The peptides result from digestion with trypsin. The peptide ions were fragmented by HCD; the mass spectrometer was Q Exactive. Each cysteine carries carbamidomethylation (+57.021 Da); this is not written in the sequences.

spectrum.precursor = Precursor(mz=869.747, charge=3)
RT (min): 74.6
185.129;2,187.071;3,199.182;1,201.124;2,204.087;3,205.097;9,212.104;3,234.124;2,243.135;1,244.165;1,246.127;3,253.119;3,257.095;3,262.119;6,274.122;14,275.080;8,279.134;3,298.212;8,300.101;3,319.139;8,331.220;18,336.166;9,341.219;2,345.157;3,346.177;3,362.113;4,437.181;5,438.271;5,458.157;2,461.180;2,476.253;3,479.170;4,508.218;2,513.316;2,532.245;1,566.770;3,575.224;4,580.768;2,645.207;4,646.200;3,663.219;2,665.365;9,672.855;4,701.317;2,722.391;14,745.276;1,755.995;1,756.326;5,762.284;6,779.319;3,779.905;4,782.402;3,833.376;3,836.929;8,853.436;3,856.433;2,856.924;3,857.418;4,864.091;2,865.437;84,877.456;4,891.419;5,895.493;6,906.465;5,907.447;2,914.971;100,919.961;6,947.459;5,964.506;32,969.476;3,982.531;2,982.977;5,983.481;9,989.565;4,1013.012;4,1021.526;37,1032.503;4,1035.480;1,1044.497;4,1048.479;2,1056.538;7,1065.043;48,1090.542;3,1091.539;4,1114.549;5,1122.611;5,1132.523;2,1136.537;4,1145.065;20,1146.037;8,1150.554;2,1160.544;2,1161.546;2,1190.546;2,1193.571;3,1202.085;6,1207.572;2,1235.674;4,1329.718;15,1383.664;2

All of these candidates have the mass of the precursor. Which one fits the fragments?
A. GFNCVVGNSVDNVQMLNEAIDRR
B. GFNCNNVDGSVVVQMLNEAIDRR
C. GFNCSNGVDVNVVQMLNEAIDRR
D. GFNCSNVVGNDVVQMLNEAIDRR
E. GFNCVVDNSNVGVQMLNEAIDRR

Answer D: GFNCSNVVGNDVVQMLNEAIDRR.

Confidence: 90%
Interpreted peaks: 914.971 = y16^2, 865.437 = y15^2, 1065.043 = y19^2, 1021.526 = y18^2, 964.506 = y17^2, 1145.065 = y20^2, 331.220 = y2, 722.391 = y12^2, 205.097 = b2, 319.139 = b3, 836.929 = y14^2, 275.080 = int. NC, 1056.538 = y19-NH3^2, 262.119 = int. FN, 762.284 = b7-NH3, 1202.085 = y21^2, 906.465 = y16-NH3^2, 1013.012 = y18-NH3^2, 1136.537 = y20-NH3^2, 479.170 = b4, 779.905 = y13^2, 857.418 = y15-NH3^2 isotope, 672.855 = y11^2, 362.113 = int. NCS, 1193.571 = y21-NH3^2, 779.319 = b7, 856.924 = y15-NH3^2, 234.124 = int. FN-CO, 856.433 = y7-NH3, 461.180 = int. CSNV, 663.219 = b6-NH3, 185.129 = int. AI